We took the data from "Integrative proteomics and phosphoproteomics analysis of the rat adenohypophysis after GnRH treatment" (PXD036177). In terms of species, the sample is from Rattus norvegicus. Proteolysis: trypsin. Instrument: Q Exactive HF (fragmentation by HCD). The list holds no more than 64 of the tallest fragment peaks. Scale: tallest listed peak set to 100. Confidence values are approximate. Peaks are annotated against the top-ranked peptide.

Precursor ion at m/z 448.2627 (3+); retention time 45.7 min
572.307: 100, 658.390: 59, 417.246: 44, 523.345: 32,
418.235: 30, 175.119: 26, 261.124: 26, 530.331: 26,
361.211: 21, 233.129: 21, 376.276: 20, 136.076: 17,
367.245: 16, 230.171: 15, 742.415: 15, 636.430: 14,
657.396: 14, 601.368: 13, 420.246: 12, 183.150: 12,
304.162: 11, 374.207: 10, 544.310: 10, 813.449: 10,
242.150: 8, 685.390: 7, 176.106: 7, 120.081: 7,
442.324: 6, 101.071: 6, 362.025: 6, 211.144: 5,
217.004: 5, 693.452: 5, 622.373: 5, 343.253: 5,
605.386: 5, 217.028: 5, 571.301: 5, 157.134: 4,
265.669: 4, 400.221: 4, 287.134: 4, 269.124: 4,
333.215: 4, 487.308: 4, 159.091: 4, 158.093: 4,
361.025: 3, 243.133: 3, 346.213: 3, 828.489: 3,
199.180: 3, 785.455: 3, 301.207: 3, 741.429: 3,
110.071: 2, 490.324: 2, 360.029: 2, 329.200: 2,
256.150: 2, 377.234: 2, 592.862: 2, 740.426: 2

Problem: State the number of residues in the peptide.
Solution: Its length is 11 residues.

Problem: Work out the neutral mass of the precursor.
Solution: (m/z − 1.00728) × 3 = 1341.766 Da.

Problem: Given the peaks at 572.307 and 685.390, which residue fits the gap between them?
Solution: The gap comes to 113.083. The residue that fits is leucine or isoleucine (L/I), residue mass 113.084.

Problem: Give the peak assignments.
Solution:
mz,ion
175.119,y1 +R
304.162,y2 +E
417.246,y3 +L
530.331,y4 +I
265.669,y4++
601.368,y5 +A
658.390,y6 +G
828.489,y8 +GI
361.211,b1 +(tmt)-M
418.235,b2 +G
572.307,b4 +PG
685.390,b5 +I
742.415,b6 +G
813.449,b7 +A
158.093,y1-NH3
287.134,y2-NH3
377.234,y7-H2O++
400.221,b2-H2O
333.215,a1
544.310,a4
657.396,a5
785.455,a7
242.150,int. IGA
243.133,int. LE
230.171,whole tag

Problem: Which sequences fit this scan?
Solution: (tmt)-MGPGIGAILER
ID confidence: confident, 99%

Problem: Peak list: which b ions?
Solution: b1, b2, b4, b5, b6 and b7.

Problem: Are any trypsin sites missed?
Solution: Zero missed sites.

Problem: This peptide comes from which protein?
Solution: Myelin expression factor 2 (Myef2, A0A0G2K402), residues 478 to 488 (not unique: other genes encoding it, 2).